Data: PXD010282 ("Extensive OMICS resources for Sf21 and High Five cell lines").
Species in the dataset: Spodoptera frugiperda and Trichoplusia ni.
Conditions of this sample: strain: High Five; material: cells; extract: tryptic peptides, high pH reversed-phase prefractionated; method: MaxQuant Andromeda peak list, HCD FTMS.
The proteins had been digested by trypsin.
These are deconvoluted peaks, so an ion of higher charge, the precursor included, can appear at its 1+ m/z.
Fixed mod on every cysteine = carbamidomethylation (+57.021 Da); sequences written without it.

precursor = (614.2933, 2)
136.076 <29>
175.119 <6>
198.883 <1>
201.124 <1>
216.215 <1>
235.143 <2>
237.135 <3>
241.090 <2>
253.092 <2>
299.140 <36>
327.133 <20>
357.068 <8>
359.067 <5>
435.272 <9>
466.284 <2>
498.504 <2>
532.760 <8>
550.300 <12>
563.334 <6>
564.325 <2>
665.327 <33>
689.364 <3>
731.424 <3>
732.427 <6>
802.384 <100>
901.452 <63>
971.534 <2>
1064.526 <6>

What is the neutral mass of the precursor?
1226.572 Da, obtained as 2 × (m/z − 1.00728).

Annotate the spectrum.
175.119 [y1 +R] | 435.272 [y3 +IF] | 550.300 [y4 +D] | 665.327 [y5 +N(+0.98)] | 802.384 [y6 +H] | 901.452 [y7 +V] | 1064.526 [y8 +Y] | 532.760 [y8++] | 327.133 [b2 +YY] | 299.140 [a2] | 237.135 [int VH] | 253.092 [int HN(+0.98)] | 136.076 [imm(Y)]

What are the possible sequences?
YYVHN(+0.98)DIFR
Assignment confidence: 99%

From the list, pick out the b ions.
b2.

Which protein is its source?
LOW QUALITY PROTEIN: ras GTPase-activating protein-binding protein 2 (LOC118269656, A0A9R0EDE3, Spodoptera frugiperda), residues 123 to 131 (other genes whose proteins hold it: 2).